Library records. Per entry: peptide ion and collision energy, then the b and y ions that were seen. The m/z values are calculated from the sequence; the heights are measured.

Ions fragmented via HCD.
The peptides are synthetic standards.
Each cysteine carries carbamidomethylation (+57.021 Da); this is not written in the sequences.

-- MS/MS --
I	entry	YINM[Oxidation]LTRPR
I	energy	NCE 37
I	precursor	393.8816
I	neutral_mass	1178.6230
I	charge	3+
| MZ | int | annotation |
| --- | --- | --- |
| 175.1190 | 63.62 | y1 |
| 214.6400 | 13.64 | y3++ |
| 265.1639 | 18.18 | y4++ |
| 272.1717 | 100.00 | y2 |
| 277.1547 | 9.09 | b2 |
| 321.7059 | 40.92 | y5++ |
| 395.2236 | 13.64 | y6++ |
| 428.2728 | 9.09 | y3 |
| 452.2451 | 45.46 | y7++ |
| 508.7871 | 13.64 | y8++ |
| 529.3205 | 40.92 | y4 |
| 642.4045 | 31.81 | y5 |

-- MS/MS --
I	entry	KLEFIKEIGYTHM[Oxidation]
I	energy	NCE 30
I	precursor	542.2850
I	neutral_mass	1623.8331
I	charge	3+
| MZ | int | annotation |
| --- | --- | --- |
| 166.0532 | 46.77 | y1 |
| 242.1863 | 12.98 | b2 |
| 303.1122 | 28.57 | y2 |
| 312.6259 | 3.90 | y5++ |
| 369.1680 | 7.79 | y6++ |
| 371.2289 | 16.88 | b3 |
| 404.1598 | 24.67 | y3 |
| 444.7631 | 28.57 | b7++ |
| 497.7368 | 15.58 | y8++ |
| 501.3051 | 16.88 | b8++ |
| 518.2973 | 16.88 | b4 |
| 554.2788 | 6.49 | y9++ |
| 567.2231 | 14.28 | y4 |
| 624.2446 | 100.00 | y5 |
| 627.8130 | 15.58 | y10++ |
| 631.3813 | 40.27 | b5 |
| 661.8714 | 2.60 | b11++ |
| 692.3343 | 36.37 | y11++ |
| 730.4008 | 9.09 | b12++ |
| 737.3287 | 35.07 | y6 |
| 748.8763 | 37.67 | y12++ |
| 759.4763 | 12.98 | b6 |
| 866.3713 | 19.48 | y7 |
| 888.5189 | 7.79 | b7 |
| 994.4662 | 7.79 | y8 |

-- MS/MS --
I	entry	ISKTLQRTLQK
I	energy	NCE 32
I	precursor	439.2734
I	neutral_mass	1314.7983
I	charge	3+
| MZ | int | annotation |
| --- | --- | --- |
| 147.1128 | 37.99 | y1 |
| 201.1234 | 15.00 | b2 |
| 275.1714 | 13.00 | y2 |
| 329.2183 | 4.00 | b3 |
| 443.7771 | 15.00 | y7++ |
| 464.7823 | 4.00 | b8++ |
| 494.3009 | 50.00 | y8++ |
| 558.3484 | 45.00 | y9++ |
| 601.8644 | 100.00 | y10++ |
| 645.4042 | 12.00 | y5 |
| 773.4628 | 26.00 | y6 |
| 886.5469 | 27.00 | y7 |
| 987.5945 | 60.01 | y8 |

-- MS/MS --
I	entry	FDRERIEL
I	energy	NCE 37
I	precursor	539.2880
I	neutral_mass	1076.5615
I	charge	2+
| MZ | int | annotation |
| --- | --- | --- |
| 132.1019 | 24.00 | y1 |
| 261.1445 | 4.00 | y2 |
| 263.1026 | 11.00 | b2 |
| 352.6774 | 54.98 | b5++ |
| 408.2403 | 100.00 | y6++ |
| 409.2194 | 13.00 | b6++ |
| 419.2037 | 9.00 | b3 |
| 465.7538 | 10.00 | y7++ |
| 473.7407 | 43.99 | b7++ |
| 530.3297 | 16.00 | y4 |
| 548.2463 | 9.00 | b4 |
| 659.3723 | 23.00 | y5 |
| 704.3475 | 3.00 | b5 |
| 815.4734 | 3.00 | y6 |

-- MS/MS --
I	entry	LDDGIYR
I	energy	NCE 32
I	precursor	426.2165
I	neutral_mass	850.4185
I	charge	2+
| MZ | int | annotation |
| --- | --- | --- |
| 175.1190 | 18.99 | y1 |
| 229.1183 | 14.00 | b2 |
| 338.1823 | 14.00 | y2 |
| 344.1452 | 2.00 | b3 |
| 401.1667 | 3.00 | b4 |
| 451.2664 | 4.00 | y3 |
| 508.2878 | 71.00 | y4 |
| 623.3148 | 83.98 | y5 |
| 738.3417 | 100.00 | y6 |

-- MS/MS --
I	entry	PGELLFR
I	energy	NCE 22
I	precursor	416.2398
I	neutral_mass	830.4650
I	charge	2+
| MZ | int | annotation |
| --- | --- | --- |
| 155.0815 | 21.00 | b2 |
| 175.1190 | 6.00 | y1 |
| 284.1241 | 23.00 | b3 |
| 322.1874 | 12.00 | y2 |
| 397.2082 | 12.00 | b4 |
| 435.2714 | 24.00 | y3 |
| 510.2922 | 4.00 | b5 |
| 548.3555 | 26.00 | y4 |
| 657.3607 | 2.00 | b6 |
| 677.3981 | 32.01 | y5 |
| 734.4196 | 100.00 | y6 |

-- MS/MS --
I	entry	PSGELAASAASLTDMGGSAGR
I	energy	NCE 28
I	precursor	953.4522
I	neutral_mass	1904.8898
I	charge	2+
| MZ | int | annotation |
| --- | --- | --- |
| 185.0921 | 6.25 | b2 |
| 232.1404 | 6.25 | y2 |
| 242.1135 | 12.50 | b3 |
| 371.1561 | 68.75 | b4 |
| 484.2402 | 56.25 | b5 |
| 504.2525 | 18.75 | y6 |
| 555.2773 | 62.50 | b6 |
| 626.3144 | 62.50 | b7 |
| 635.2930 | 43.75 | y7 |
| 713.3464 | 18.75 | b8 |
| 750.3199 | 25.00 | y8 |
| 784.3835 | 25.00 | b9 |
| 851.3676 | 50.00 | y9 |
| 855.4207 | 25.00 | b10 |
| 942.4527 | 12.50 | b11 |
| 964.4517 | 31.25 | y10 |
| 1051.4836 | 87.50 | y11 |
| 1122.5208 | 81.25 | y12 |
| 1193.5579 | 56.25 | y13 |
| 1271.6113 | 6.25 | b14 |
| 1280.5900 | 100.00 | y14 |
| 1351.6271 | 81.25 | y15 |
| 1422.6642 | 56.25 | y16 |
| 1535.7483 | 12.50 | y17 |

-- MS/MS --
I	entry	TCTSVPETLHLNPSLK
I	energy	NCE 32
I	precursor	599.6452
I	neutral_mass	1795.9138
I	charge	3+
| MZ | int | annotation |
| --- | --- | --- |
| 147.1128 | 6.00 | y1 |
| 260.1969 | 3.00 | y2 |
| 262.0856 | 24.00 | b2 |
| 363.1333 | 2.00 | b3 |
| 404.7374 | 4.00 | y7++ |
| 444.2816 | 9.00 | y4 |
| 511.8033 | 4.00 | y9++ |
| 558.3246 | 7.00 | y5 |
| 576.3246 | 3.00 | y10++ |
| 624.8510 | 100.00 | y11++ |
| 671.4086 | 8.00 | y6 |
| 674.3852 | 10.00 | y12++ |
| 717.9012 | 7.00 | y13++ |
| 768.4250 | 12.00 | y14++ |
| 808.4676 | 12.00 | y7 |
| 921.5516 | 4.00 | y8 |
| 1022.5993 | 5.00 | y9 |
| 1151.6418 | 3.00 | y10 |
| 1248.6947 | 18.99 | y11 |

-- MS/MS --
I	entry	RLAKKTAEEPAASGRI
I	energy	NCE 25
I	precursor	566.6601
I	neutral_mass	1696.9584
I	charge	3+
| MZ | int | annotation |
| --- | --- | --- |
| 299.2134 | 6.52 | b5++ |
| 336.1954 | 30.44 | y7++ |
| 349.7372 | 4.35 | b6++ |
| 385.2558 | 6.52 | b7++ |
| 432.2565 | 4.35 | y4 |
| 449.7771 | 19.57 | b8++ |
| 469.3245 | 4.35 | b4 |
| 503.2936 | 6.52 | y5 |
| 514.2984 | 100.00 | b9++ |
| 562.8248 | 8.70 | b10++ |
| 574.3307 | 8.70 | y6 |
| 597.4195 | 2.17 | b5 |
| 598.3433 | 6.52 | b11++ |
| 633.8619 | 4.35 | b12++ |
| 671.3835 | 60.89 | y7 |
| 800.4261 | 8.70 | y8 |
| 929.4687 | 4.35 | y9 |
| 1000.5058 | 2.17 | y10 |
| 1027.5895 | 10.87 | b9 |

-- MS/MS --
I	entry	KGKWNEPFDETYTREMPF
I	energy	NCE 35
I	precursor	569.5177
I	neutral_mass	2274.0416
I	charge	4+
| MZ | int | annotation |
| --- | --- | --- |
| 166.0863 | 56.01 | y1 |
| 186.1237 | 4.00 | b2 |
| 263.1390 | 100.00 | y2 |
| 314.2187 | 5.00 | b3 |
| 372.1954 | 5.00 | b6++ |
| 394.1795 | 2.00 | y3 |
| 420.7218 | 12.00 | b7++ |
| 494.2560 | 13.00 | b8++ |
| 500.2980 | 2.00 | b4 |
| 551.7695 | 26.00 | b9++ |
| 584.9495 | 5.00 | b14+++ |
| 614.3409 | 3.00 | b5 |
| 616.2908 | 13.00 | b10++ |
| 627.9637 | 24.00 | b15+++ |
| 666.8146 | 5.00 | b11++ |
| 679.3232 | 5.00 | y5 |
| 743.3835 | 13.00 | b6 |
| 780.3709 | 17.00 | y6 |
| 876.9207 | 2.00 | b14++ |
| 941.4420 | 14.00 | b15++ |
| 943.4342 | 7.00 | y7 |
| 987.5047 | 2.00 | b8 |
| 1044.4819 | 2.00 | y8 |
| 1102.5316 | 1.00 | b9 |

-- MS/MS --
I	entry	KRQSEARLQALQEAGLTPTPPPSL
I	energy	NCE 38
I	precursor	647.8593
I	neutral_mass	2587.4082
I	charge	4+
| MZ | int | annotation |
| --- | --- | --- |
| 132.1019 | 18.01 | y1 |
| 219.1339 | 15.00 | y2 |
| 285.2033 | 5.00 | b2 |
| 316.1867 | 39.99 | y3 |
| 366.5440 | 4.00 | b9+++ |
| 390.2230 | 5.00 | b10+++ |
| 413.2395 | 100.00 | y4 |
| 428.7410 | 4.00 | b7++ |
| 470.6039 | 4.00 | b12+++ |
| 485.2831 | 5.00 | b8++ |
| 510.2922 | 75.00 | y5 |
| 513.6181 | 3.00 | b13+++ |
| 549.3123 | 12.00 | b9++ |
| 584.8309 | 32.01 | b10++ |
| 611.3399 | 3.00 | y6 |
| 627.6815 | 2.00 | b17+++ |
| 629.3365 | 9.00 | b5 |
| 641.3729 | 37.99 | b11++ |
| 705.4022 | 39.99 | b12++ |
| 769.9235 | 54.00 | b13++ |
| 805.4421 | 9.00 | b14++ |
| 833.9528 | 79.98 | b15++ |
| 890.4948 | 14.00 | b16++ |

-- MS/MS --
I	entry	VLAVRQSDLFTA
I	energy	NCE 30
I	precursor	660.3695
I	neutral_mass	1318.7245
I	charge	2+
| MZ | int | annotation |
| --- | --- | --- |
| 191.1026 | 74.02 | y2 |
| 213.1598 | 22.00 | b2 |
| 284.1969 | 10.00 | b3 |
| 338.1711 | 9.00 | y3 |
| 435.2456 | 8.00 | b8++ |
| 491.7876 | 11.00 | b9++ |
| 539.3664 | 4.00 | b5 |
| 565.3218 | 4.00 | b10++ |
| 615.8457 | 15.00 | b11++ |
| 667.4250 | 4.00 | b6 |
| 754.4570 | 4.00 | b7 |
| 869.4839 | 52.00 | b8 |
| 937.4738 | 4.00 | y8 |
| 982.5680 | 100.00 | b9 |
| 1107.5793 | 18.99 | y10 |
| 1129.6365 | 79.98 | b10 |

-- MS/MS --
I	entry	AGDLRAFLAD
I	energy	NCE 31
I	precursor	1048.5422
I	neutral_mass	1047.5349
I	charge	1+
| MZ | int | annotation |
| --- | --- | --- |
| 244.0928 | 3.00 | b3 |
| 357.1768 | 1.00 | b4 |
| 513.2780 | 8.00 | b5 |
| 584.3151 | 2.00 | b6 |
| 692.3726 | 2.00 | y6 |
| 731.3835 | 2.00 | b7 |
| 805.4567 | 100.00 | y7 |
| 844.4676 | 4.00 | b8 |
| 915.5047 | 13.00 | b9 |
| 920.4836 | 2.00 | y8 |

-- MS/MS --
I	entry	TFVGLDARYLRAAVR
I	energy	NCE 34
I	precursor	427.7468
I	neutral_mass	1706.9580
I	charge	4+
| MZ | int | annotation |
| --- | --- | --- |
| 175.1190 | 9.00 | y1 |
| 249.1234 | 9.00 | b2 |
| 345.2245 | 2.00 | y3 |
| 359.2209 | 46.00 | y9+++ |
| 397.5633 | 3.00 | y10+++ |
| 416.2616 | 7.00 | y4 |
| 424.7587 | 3.00 | y7++ |
| 435.2580 | 2.00 | y11+++ |
| 454.2651 | 41.99 | y12+++ |
| 487.2879 | 100.00 | y13+++ |
| 518.2973 | 17.00 | b5 |
| 536.3107 | 18.01 | y14+++ |
| 538.3278 | 4.00 | y9++ |
| 595.8412 | 2.00 | y10++ |
| 652.3833 | 2.00 | y11++ |
| 680.8940 | 4.00 | y12++ |